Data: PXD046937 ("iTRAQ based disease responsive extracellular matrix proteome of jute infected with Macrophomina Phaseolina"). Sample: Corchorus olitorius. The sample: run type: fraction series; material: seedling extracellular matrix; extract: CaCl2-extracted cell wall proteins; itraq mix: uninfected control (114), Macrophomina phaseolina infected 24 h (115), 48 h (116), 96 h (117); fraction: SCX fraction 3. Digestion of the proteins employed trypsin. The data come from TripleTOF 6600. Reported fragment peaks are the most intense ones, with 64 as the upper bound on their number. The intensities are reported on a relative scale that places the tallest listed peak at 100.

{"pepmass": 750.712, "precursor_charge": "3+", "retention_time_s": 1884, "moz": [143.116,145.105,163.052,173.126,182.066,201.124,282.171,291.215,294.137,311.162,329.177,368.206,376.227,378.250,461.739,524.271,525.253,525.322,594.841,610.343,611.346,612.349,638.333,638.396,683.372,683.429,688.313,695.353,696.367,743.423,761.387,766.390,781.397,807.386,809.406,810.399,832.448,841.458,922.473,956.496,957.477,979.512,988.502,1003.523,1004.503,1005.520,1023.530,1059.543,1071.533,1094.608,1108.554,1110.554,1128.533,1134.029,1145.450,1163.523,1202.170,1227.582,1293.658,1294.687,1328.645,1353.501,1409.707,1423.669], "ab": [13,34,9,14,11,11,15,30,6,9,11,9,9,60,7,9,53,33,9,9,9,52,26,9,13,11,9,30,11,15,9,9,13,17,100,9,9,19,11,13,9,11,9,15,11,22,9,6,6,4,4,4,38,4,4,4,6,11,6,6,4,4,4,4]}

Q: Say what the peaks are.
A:
- 291.215: y1 +K(itraq4)
- 378.250: y2 +S
- 525.322: y3 +F
- 612.349: y4 +S
- 683.372: y5 +A
- 841.458: y7 +GT
- 956.496: y8 +D
- 1128.533: y10 +GD
- 1227.582: y11 +V
- 1328.645: y12 +T
- 282.171: b1 +(itraq4)-H
- 525.253: b4 +AGD
- 638.333: b5 +L
- 695.353: b6 +G
- 809.406: b7 +N
- 922.473: b8 +I
- 461.739: b8^2+
- 1023.530: b9 +T
- 1005.520: b9-H2O
- 610.343: a5
- 201.124: int. TV

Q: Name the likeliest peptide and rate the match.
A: (itraq4)-HAGDLGNITVGDDGTASFSK(itraq4)
Conf.: confident

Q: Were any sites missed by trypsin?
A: Missed sites: 0.